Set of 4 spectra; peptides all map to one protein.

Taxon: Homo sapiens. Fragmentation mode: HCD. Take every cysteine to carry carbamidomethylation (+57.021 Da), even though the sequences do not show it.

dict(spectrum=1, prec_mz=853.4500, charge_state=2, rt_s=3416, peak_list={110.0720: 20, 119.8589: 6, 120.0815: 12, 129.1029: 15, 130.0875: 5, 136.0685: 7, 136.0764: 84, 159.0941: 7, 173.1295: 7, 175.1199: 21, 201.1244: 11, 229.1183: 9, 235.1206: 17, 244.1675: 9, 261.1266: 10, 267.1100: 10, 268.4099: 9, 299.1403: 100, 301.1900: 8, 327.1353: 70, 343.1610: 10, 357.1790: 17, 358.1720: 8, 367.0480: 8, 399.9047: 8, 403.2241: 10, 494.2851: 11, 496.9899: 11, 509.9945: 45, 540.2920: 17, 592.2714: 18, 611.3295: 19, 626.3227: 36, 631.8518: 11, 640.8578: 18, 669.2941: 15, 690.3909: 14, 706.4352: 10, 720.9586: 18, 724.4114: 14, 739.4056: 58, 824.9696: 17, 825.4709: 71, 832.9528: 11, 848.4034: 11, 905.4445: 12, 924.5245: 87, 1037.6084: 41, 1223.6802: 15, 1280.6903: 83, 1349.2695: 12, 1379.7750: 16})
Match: YYVGGEIVTIAHLDR
Reliability: 0.99
Peaks accounted for: [(299.1403, "a2"), (924.5245, "y8"), (136.0764, "Y immonium"), (1280.6903, "y12"), (825.4709, "y7"), (327.1353, "b2"), (1037.6084, "y9"), (175.1199, "y1"), (110.0720, "H immonium"), (611.3295, "y5"), (640.8578, "y12++"), (357.1790, "int. GGEI"), (540.2920, "y4"), (1379.7750, "y13"), (669.2941, "b6"), (1223.6802, "y11"), (690.3909, "y13++"), (724.4114, "y6"), (201.1244, "int. VT"), (631.8518, "y12-H2O++"), (403.2241, "y3"), (343.1610, "int. VGGE"), (229.1183, "int. LD"), (173.1295, "int. VT-CO")]

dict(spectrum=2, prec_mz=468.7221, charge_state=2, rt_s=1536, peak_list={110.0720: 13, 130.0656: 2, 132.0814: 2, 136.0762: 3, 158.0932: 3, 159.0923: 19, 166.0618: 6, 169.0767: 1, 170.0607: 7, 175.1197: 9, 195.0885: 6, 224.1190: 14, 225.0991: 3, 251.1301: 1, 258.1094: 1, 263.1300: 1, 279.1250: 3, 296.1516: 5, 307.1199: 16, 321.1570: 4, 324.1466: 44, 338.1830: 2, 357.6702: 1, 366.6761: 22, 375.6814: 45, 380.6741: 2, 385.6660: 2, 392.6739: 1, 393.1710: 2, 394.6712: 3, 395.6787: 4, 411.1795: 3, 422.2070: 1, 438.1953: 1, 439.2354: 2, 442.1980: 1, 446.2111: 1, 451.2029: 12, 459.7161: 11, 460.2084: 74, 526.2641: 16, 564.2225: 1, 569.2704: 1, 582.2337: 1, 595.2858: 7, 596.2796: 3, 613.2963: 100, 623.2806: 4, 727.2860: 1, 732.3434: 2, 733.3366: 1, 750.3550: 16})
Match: WHSSTYR
Reliability: 0.99
Peaks accounted for: [(613.2963, "y5"), (460.2084, "parent-NH3++"), (375.6814, "y6++"), (324.1466, "b2"), (366.6761, "y6-H2O++"), (159.0923, "W immonium"), (526.2641, "y4"), (750.3550, "y6"), (110.0720, "H immonium"), (459.7161, "parent-H2O++"), (175.1197, "y1"), (595.2858, "y5-H2O"), (296.1516, "a2"), (321.1570, "y2-NH3"), (158.0932, "y1-NH3"), (225.0991, "int. HS"), (136.0762, "Y immonium"), (411.1795, "b3"), (439.2354, "y3"), (732.3434, "y6-H2O"), (338.1830, "y2"), (393.1710, "b3-H2O"), (422.2070, "y3-NH3")]

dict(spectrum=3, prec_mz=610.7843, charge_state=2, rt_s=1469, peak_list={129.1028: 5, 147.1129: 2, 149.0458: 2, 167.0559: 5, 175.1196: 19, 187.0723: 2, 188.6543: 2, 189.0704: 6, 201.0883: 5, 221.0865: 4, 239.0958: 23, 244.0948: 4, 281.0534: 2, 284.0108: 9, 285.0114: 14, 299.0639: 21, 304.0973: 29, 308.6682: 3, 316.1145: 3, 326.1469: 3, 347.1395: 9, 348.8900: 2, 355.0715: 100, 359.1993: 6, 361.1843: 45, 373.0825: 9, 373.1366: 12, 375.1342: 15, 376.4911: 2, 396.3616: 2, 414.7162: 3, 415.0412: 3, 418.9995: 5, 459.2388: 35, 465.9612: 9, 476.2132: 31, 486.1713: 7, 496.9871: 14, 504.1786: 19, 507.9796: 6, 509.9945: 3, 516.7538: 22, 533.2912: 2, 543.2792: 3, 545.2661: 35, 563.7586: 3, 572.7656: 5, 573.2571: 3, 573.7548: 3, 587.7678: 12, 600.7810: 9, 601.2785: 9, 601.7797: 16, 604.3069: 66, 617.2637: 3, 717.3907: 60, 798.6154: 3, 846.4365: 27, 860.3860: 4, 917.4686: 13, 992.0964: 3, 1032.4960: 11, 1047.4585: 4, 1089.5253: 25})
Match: MGDAEIKDGER
Reliability: 0.99
Peaks accounted for: [(604.3069, "y5"), (717.3907, "y6"), (361.1843, "y3"), (459.2388, "y8++"), (545.2661, "y10++"), (476.2132, "y4"), (304.0973, "b3"), (846.4365, "y7"), (1089.5253, "y10"), (516.7538, "y9++"), (504.1786, "b5"), (175.1196, "y1"), (601.7797, "parent-H2O++"), (375.1342, "b4"), (917.4686, "y8"), (373.1366, "int. GDAE"), (1032.4960, "y9"), (347.1395, "a4"), (486.1713, "b5-H2O"), (359.1993, "y6++"), (189.0704, "b2"), (201.0883, "int. AE"), (860.3860, "b8"), (244.0948, "int. GDA"), (617.2637, "b6"), (316.1145, "int. DAE"), (414.7162, "y7-H2O++"), (187.0723, "int. DA")]

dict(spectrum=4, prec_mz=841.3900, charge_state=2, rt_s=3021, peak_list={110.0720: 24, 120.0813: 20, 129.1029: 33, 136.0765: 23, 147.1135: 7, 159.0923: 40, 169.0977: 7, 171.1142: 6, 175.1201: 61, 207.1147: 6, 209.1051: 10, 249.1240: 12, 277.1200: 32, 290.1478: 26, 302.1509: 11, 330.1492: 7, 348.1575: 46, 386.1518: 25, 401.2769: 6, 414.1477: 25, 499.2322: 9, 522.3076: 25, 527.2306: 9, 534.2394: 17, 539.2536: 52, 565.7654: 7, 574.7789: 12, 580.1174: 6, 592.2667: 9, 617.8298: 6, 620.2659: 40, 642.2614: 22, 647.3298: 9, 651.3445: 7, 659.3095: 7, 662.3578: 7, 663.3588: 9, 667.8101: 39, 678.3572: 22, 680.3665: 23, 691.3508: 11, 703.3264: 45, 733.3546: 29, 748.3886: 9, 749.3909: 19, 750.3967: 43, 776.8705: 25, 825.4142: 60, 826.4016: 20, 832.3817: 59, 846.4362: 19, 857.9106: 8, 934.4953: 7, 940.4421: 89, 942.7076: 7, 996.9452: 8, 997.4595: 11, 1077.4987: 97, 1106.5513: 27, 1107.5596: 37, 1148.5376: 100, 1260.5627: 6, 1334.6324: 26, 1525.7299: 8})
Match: EFAWAHDSSEYAIR
Reliability: 0.99
Peaks accounted for: [(1148.5376, "y10"), (1077.4987, "y9"), (940.4421, "y8"), (175.1201, "y1"), (825.4142, "y7"), (832.3817, "parent-H2O++"), (539.2536, "y9++"), (348.1575, "b3"), (703.3264, "y12++"), (159.0923, "W immonium"), (667.8101, "y11++"), (277.1200, "b2"), (1334.6324, "y11"), (522.3076, "y4"), (776.8705, "y13++"), (110.0720, "H immonium"), (136.0765, "Y immonium"), (120.0813, "F immonium"), (534.2394, "b4"), (249.1240, "a2"), (574.7789, "y10++"), (209.1051, "int. AH"), (651.3445, "y5"), (565.7654, "y10-H2O++"), (330.1492, "b3-H2O"), (659.3095, "y11-NH3++")]

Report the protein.
Coatomer subunit beta' (COPB2, P35606).

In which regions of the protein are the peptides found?
WHSSTYR (256-262), MGDAEIKDGER (330-340), EFAWAHDSSEYAIR (393-406), YYVGGEIVTIAHLDR (545-559).

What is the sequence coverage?
Residues covered: 47; residues in the protein: 906; coverage: 5%.